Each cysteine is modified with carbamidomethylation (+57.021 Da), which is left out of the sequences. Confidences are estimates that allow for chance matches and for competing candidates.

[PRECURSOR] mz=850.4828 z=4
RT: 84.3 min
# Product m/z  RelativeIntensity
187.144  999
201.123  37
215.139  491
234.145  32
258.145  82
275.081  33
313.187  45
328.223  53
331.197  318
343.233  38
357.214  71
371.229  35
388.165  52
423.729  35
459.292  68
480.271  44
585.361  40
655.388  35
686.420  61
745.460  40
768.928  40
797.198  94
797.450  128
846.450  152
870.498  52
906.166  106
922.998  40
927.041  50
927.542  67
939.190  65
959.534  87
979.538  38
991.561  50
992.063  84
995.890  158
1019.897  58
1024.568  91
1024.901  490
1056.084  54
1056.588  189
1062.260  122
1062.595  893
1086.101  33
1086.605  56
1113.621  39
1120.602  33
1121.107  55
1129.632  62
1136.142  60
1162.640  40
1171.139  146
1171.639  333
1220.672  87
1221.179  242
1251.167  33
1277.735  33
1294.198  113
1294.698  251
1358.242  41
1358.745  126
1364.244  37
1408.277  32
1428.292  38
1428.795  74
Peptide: TIISGLVKFVTEEELNQRLVAVLCNLKPSK
Match confidence: confident
PTMs: only the fixed ones | Theoretical neutral mass: 3397.9007 Da | Share of listed intensity explained: 54% | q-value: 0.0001 | Protein: Tyrosine--tRNA ligase (TyrRS, Q9VV60) | Species: Drosophila melanogaster | Order taken from the database: T1-I2, S4-L6, F9-T11, N16-L19, A21-V22, N25-L26, S29-K30
Peaks accounted for:
  234.145 y2 +SK
  331.197 y3 +P
  459.292 y4 +K
  686.420 y6 +NL
  846.450 y7 +C
  423.729 y7++
  959.534 y8 +L
  480.271 y8++
  1129.632 y10 +AV
  870.498 y15++
  927.041 y16++ +L
  991.561 y17++ +E
  1056.084 y18++ +E
  1120.602 y19++ +E
  1294.198 y22++ +FVT
  1358.242 y23++ +K
  1024.568 y27+++
  1062.260 y28+++ +I
  215.139 b2 +TI
  328.223 b3 +I
  585.361 b6 +SGL
  1086.101 b19++
  313.187 y3-H2O
  1162.640 b21-NH3++
  187.144 a2
  201.123 int IS
  258.145 int ISG
  275.081 int CN
  357.214 int SGLV
  371.229 int IISG
  388.165 int LCN
  927.542 y16++ iso1
  992.063 y17++ iso1
  1086.605 b19++ iso1
  1121.107 y19++ iso1
  1294.698 y22++ iso1
  1358.745 y23++ iso1

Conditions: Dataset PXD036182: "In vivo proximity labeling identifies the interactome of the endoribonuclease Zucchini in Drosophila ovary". The sample comes from Drosophila melanogaster. The sample was digested using trypsin. How were the spectra acquired? On Orbitrap Eclipse, using HCD.